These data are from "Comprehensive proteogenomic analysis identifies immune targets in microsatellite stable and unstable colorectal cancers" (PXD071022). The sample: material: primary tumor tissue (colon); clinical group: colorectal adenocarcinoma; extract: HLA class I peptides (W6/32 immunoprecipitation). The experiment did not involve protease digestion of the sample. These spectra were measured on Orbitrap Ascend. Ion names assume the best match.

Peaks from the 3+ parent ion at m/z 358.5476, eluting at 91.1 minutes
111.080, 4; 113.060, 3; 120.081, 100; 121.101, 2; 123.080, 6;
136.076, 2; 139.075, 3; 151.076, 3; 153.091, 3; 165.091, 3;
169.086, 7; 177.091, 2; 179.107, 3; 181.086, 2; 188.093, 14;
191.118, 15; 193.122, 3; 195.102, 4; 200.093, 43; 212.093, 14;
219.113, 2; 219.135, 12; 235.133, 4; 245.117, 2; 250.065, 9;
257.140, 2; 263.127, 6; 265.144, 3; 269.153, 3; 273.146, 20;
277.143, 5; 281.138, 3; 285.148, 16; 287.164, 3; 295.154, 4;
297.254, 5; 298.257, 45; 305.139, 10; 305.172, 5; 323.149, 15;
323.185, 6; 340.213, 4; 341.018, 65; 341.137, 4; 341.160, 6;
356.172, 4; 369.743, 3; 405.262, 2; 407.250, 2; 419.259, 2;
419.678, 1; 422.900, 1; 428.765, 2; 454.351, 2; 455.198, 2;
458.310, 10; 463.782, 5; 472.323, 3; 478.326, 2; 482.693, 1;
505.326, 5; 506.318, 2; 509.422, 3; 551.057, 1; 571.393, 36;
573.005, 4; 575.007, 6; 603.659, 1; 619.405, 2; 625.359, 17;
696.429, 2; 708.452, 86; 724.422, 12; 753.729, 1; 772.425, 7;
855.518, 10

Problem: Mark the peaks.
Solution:
458.310: y(4)
571.393: y(5)
708.452: y(6)
855.518: y(7)
463.782: y(8)++
219.113: b(2)
772.425: b(6)
191.118: a(2)
356.172: AFH internal
407.250: HLR internal
506.318: HLRV internal
120.081: imm. F

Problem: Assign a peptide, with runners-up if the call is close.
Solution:
1. FAFHLRVLA (99%)

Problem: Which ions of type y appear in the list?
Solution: y4, y5, y6, y7 and y8.

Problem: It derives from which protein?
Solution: Structure-specific endonuclease subunit SLX1 (SLX1A, Q9BQ83), residues 107 to 115.

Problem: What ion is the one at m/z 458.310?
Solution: For m/z 458.310, the assignment is y(4): the last 4 residues (RVLA), charge 1+.

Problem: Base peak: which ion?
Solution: m/z 120.081 is identified as imm. F, representing the immonium ion of phenylalanine.